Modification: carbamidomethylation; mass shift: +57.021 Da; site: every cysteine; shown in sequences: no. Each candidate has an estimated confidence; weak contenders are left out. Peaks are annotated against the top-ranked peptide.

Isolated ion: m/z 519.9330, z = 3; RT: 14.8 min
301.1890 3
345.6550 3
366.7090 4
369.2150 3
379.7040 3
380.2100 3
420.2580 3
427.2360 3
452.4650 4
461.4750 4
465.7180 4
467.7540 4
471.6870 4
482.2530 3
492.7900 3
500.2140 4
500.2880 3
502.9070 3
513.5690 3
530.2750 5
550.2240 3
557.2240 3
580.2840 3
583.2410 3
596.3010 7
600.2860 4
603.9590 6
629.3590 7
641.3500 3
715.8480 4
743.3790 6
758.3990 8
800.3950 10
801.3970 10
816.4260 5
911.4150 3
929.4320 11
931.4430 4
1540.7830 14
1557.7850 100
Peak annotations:
1557.7850	p
929.4320	y8
800.3950	y7
758.3990	b7
596.3010	y5
629.3590	b6
911.4150	y8-18
379.7040	b7^2
ID: KKGESVEGFNFSTK (very likely, 90%)
Modified residues: none | Calculated mass: 1556.7835 Da | Bond coverage: 3 of 13

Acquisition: The sample material stems from Nicotiana benthamiana. Conditions of this sample: material: leaf; treatment: TurboID-EYFP-p14 (bait); extract: streptavidin enrichment of biotinylated proteins; dose: 200 µM biotin; time: 40 h post-infiltration plus 6 h biotin; method: timsTOF Pro 2, DDA. The peptides result from digestion with trypsin.